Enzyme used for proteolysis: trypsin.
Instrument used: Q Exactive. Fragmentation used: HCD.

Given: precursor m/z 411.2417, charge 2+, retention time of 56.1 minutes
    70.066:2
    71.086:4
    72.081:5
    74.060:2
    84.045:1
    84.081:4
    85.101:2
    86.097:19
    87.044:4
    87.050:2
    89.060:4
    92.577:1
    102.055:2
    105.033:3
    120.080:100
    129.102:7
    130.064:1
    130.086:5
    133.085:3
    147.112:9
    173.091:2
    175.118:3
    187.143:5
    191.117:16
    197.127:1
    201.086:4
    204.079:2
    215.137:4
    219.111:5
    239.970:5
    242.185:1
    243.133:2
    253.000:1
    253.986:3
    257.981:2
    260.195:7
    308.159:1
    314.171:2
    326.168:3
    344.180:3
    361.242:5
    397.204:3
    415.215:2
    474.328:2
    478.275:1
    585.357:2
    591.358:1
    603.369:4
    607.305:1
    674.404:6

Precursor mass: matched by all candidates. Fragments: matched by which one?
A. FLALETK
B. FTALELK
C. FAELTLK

The answer is C. b and y ions with a match: 2 for A, 3 for B and 7 for C.

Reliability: confident, 99%
Identified fragments:
m/z 147.112: y1
m/z 260.195: y2
m/z 361.242: y3
m/z 474.328: y4
m/z 603.369: y5
m/z 674.404: y6
m/z 219.111: b2
m/z 129.102: y1-H2O
m/z 130.086: y1-NH3
m/z 242.185: y2-H2O
m/z 585.357: y5-H2O
m/z 191.117: a2
m/z 173.091: internal AE-CO
m/z 187.143: internal LT-CO
m/z 197.127: internal LT-H2O
m/z 201.086: internal AE
m/z 215.137: internal LT
m/z 243.133: internal EL
m/z 314.171: internal AEL
m/z 326.168: internal ELT-H2O
m/z 344.180: internal ELT
m/z 415.215: internal AELT
m/z 74.060: imm(T)
m/z 84.045: imm(E-H2O)
m/z 84.081: imm(K-NH3)
m/z 86.097: imm(L/I)
m/z 102.055: imm(E)
m/z 120.080: imm(F)